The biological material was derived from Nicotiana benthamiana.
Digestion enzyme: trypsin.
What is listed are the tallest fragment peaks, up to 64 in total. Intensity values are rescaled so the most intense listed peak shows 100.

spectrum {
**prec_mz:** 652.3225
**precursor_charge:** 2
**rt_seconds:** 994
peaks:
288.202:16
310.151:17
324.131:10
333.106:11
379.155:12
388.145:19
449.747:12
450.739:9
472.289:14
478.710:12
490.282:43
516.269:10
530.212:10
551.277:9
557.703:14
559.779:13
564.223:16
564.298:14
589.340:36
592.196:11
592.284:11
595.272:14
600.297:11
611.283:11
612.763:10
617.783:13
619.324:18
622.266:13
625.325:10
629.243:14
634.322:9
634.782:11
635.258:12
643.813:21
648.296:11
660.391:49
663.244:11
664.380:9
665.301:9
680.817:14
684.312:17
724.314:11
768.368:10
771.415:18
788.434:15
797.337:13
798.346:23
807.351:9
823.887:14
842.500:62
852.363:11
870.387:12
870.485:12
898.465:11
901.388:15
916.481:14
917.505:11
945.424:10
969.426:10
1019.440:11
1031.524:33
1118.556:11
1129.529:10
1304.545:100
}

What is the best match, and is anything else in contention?
NASDQQAVMALR - confident, 99%

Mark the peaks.
y6 660.391
y4 490.282
y5 589.340
y9 1031.524
prec-NH3^2+ 643.813
b4 388.145
y7-NH3 771.415
y2 288.202
y7 788.434
b8-NH3 797.337
y10^2+ 559.779
y10 1118.556
y9^2+ 516.269
b11 1129.529
b9 945.424
y10-NH3^2+ 551.277

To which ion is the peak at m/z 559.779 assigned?
Identity of m/z 559.779: y10^2+ - the last 10 residues (SDQQAVMALR), charge 2+.

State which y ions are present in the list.
y2, y4, y5, y6, y7, y9 and y10.

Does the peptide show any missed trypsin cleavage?
Missed sites: 0.